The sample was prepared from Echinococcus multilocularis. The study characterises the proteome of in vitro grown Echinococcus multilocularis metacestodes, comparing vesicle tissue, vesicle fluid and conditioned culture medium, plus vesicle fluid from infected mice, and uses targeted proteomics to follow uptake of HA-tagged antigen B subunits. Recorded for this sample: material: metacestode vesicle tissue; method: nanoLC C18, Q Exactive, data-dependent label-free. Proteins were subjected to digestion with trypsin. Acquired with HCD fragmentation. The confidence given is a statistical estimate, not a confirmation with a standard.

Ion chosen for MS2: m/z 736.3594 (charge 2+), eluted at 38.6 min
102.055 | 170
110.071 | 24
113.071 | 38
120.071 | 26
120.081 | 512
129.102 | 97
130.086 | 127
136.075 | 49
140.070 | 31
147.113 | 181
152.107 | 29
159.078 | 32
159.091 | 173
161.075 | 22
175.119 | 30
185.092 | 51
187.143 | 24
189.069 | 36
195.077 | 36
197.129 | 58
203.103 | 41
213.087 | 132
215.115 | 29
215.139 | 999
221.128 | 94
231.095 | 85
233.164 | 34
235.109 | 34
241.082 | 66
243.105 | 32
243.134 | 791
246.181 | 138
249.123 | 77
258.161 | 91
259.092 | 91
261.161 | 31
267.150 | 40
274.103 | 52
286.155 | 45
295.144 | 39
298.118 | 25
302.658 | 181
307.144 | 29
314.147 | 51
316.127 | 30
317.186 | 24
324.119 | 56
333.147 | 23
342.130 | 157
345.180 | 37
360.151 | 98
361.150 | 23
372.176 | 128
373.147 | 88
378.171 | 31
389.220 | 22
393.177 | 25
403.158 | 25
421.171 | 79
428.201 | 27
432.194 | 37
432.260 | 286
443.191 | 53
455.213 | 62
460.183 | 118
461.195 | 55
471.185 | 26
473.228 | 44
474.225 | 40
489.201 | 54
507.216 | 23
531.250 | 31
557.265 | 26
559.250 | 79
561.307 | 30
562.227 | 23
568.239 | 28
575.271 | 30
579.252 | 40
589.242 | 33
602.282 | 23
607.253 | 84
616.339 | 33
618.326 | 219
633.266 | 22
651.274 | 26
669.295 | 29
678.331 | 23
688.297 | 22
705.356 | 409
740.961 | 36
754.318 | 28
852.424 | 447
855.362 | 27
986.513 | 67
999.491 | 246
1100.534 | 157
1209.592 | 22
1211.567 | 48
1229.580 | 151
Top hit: LEETFFSGEWVK - very high
PTMs: none
Calculated mass: 1470.7031 Da
Precursor error: +0.8 ppm
Cleavages seen: 10 of 11
Organism: Echinococcus multilocularis
Measured neutral mass: 1470.704 Da
Fragment assignments:
102.055,immonium E
120.081,immonium F
129.102,y1-18
130.086,y1-17
147.113,y1
159.091,immonium W
203.103,int(ET-28)
213.087,int(ET-18)
215.139,a2
221.128,int(TF-28)
231.095,int(ET)
235.109,int(FS)
241.082,int(EE-18)
243.134,b2
246.181,y2
249.123,int(TF)
258.161,int(WV-28)
259.092,int(EE)
267.150,int(FF-28)
274.103,int(SGE)
286.155,int(WV)
295.144,int(FF)
298.118,int(EW-18)
316.127,int(EW)
372.176,b3
421.171,int(FSGE)
432.260,y3
455.213,b4-18
460.183,int(SGEW)
473.228,b4
561.307,y4
602.282,b5-18
618.326,y5
705.356,y6
852.424,y7
999.491,y8
1100.534,y9
1211.567,y10-18
1229.580,y10